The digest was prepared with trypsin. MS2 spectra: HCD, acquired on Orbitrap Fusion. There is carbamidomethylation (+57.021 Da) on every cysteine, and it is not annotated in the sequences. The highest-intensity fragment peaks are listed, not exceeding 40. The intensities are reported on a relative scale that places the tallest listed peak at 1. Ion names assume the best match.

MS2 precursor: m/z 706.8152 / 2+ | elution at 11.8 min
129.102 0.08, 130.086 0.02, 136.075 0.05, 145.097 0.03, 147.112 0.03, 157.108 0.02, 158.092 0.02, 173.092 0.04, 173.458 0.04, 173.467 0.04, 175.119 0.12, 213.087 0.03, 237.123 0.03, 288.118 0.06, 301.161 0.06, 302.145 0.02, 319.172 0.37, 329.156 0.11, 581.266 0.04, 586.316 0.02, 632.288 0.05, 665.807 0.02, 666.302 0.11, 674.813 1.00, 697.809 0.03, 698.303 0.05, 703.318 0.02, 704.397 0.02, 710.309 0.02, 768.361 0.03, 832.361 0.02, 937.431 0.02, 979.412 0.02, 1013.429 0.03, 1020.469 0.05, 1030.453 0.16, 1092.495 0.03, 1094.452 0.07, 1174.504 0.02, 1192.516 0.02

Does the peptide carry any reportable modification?
Yes, namely oxidation on M4.

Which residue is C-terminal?
Arginine, i.e. R.

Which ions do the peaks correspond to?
{"precursor-CH4SO++": 674.813, "y3": 319.172, "b9-CH4SO": 1030.453, "y1": 175.119, "b3": 329.156, "b9": 1094.452, "a3": 301.161, "y9-CH4SO": 1020.469, "precursor-NH3++": 698.303, "y5": 581.266, "b7-CH4SO": 768.361, "precursor-H2O++": 697.809, "b7": 832.361, "y8": 937.431, "y1-NH3": 158.092, "y11-CH4SO": 1192.516, "y3-NH3": 302.145, "b11-CH4SO": 1174.504, "y1-H2O": 157.108, "y6": 710.309, "b6": 703.318}

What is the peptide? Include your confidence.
{"RGDM[Oxidation]QVEFDGSR": "near certain, 99%"}